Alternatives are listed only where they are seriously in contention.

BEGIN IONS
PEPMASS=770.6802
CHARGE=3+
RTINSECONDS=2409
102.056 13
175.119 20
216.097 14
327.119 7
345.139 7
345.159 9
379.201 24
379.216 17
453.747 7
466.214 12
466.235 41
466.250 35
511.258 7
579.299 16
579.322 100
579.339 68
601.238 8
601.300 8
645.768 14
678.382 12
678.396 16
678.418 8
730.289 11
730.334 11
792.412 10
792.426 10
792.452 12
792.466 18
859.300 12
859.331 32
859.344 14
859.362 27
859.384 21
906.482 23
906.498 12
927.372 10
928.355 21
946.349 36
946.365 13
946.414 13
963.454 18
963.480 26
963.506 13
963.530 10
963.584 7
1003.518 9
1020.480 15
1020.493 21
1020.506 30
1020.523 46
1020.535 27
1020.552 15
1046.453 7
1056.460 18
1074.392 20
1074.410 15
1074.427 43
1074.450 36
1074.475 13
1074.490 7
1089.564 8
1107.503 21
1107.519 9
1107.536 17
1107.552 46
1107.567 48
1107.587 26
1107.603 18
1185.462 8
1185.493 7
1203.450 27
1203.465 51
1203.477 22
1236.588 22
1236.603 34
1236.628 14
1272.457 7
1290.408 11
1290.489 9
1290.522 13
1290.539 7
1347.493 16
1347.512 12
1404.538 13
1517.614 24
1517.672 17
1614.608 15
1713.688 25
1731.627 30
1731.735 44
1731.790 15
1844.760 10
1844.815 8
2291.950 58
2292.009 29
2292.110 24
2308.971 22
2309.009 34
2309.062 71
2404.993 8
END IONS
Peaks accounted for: 102.056 (imm(E)) | 175.119 (y1) | 345.139 (internal ESQ) | 379.216 (y3) | 453.747 (y8^2+) | 466.235 (y4) | 579.322 (y5) | 645.768 (b11^2+) | 678.396 (y6) | 730.289 (b6) | 792.426 (y7) | 859.344 (b7) | 906.482 (y8) | 928.355 (b8-18) | 946.365 (b8) | 963.506 (y9) | 1020.523 (y10) | 1074.427 (b9) | 1089.564 (y11-18) | 1107.552 (y11) | 1185.462 (b10-18) | 1203.477 (b10) | 1236.603 (y12) | 1290.522 (b11) | 1347.512 (b12) | 1404.538 (b13) | 1614.608 (b15-18) | 1713.688 (b16-18) | 1731.735 (b16) | 1844.815 (b17)
Top hit: GEREEEESQESGGNNVLSGFR
Chance of being right: 99%
Close rivals: none in contention
Modified residues: none; Elemental formula: C92H144N30O40; Monoisotopic mass: 2309.0156 Da; Matched intensity: 33%; Backbone bonds with an ion: 14 of 20; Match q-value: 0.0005; Observed mass: 2309.019 Da; Order not fixed by the main ion series: G1-E6, G19-F20

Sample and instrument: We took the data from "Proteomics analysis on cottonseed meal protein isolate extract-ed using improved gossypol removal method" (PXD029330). Source species: Gossypium hirsutum. The study developed an alkaline extraction with an acidified ethanol gossypol-removal step to make a cottonseed meal protein isolate fit for human food. Label-free shotgun proteomics compared the isolate before and after gossypol removal, with three biological replicates each. Digestibility fractions from an in vitro pepsin and trypsin/chymotrypsin assay were also profiled. Experimental condition: material: cottonseed meal protein isolate; treatment: gossypol removal (phosphoric acid in ethanol). Digestion: trypsin. The measurements were made on TripleTOF 6600.